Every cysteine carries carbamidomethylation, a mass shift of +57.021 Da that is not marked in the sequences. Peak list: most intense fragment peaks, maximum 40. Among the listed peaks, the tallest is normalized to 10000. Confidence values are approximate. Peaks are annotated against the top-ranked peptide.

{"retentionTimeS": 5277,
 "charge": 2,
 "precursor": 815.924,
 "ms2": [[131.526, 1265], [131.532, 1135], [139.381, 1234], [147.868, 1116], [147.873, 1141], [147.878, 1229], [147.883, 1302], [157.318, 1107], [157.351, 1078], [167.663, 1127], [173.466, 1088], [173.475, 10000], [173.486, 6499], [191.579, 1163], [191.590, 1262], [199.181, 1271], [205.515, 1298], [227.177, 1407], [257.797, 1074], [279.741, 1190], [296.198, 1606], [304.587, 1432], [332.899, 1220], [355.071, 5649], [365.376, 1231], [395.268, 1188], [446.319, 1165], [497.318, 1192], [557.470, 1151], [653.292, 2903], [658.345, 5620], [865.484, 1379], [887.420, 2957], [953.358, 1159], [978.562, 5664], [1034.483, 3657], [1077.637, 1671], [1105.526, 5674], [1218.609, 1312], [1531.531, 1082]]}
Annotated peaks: [(653.29, "b6"), (865.48, "y7"), (978.56, "y8"), (1077.64, "y9")]
Shortlist:
- SAEEHVIDVTYVIR (0.60)
Neutral mass: 1629.833 Da

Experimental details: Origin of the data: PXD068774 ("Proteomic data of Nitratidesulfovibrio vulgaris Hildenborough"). Material from Nitratidesulfovibrio vulgaris str. Hildenborough was analysed. Recorded for this sample: strain: Hildenborough DSM 644; material: whole cell pellet; treatment: no sulfamethoxazole; dose: 0 µM; medium: hydrogen, acetate, sulfate; time: day 31, late stationary phase; extract: tryptic digest of crude extract. Peptides were generated by digestion with trypsin. How were the spectra acquired? On Orbitrap Fusion, using HCD.